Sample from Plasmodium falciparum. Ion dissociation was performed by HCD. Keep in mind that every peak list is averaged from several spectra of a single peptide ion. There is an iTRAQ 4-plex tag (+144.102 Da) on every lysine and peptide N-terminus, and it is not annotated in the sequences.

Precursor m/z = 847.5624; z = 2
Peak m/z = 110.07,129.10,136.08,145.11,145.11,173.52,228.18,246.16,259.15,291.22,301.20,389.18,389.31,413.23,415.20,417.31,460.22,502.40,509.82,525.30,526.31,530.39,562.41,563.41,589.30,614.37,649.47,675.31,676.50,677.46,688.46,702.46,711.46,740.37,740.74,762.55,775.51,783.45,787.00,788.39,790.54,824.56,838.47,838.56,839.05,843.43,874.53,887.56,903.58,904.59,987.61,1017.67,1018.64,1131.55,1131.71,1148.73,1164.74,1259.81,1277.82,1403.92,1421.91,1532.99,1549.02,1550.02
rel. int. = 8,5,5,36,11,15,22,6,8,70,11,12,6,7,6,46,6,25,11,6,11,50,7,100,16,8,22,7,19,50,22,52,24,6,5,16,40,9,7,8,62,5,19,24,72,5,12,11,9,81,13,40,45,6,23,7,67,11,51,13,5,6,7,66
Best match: KIFINNIKK, probability 99%
PTMs: only the fixed ones | Calculated mass: 1693.1102 Da | Matched intensity: 68% | Bond coverage: 8 of 8 | Source protein: Merozoite surface protein 1 (MSP1, Q8I0U8) | Position in protein: 471-479 | Taxon: Plasmodium falciparum | Order taken from the database: none
Annotation: y1 291.22; y2 563.41; y3 676.50; y6 1017.67; y7 1164.74; y8 1277.82; b1 417.31; b2 530.39; b3 677.46; b4 790.54; b5 904.59; b6 1018.64; b6++ 509.82; b7 1131.71; b8 1403.92; b8++ 702.46; b5-NH3 887.56; a1 389.31; a2 502.40; a3 649.47; a4 762.55; prec-H2O++ 838.56; prec-NH3++ 839.05; int(NNIK) 614.37; whole tag 145.11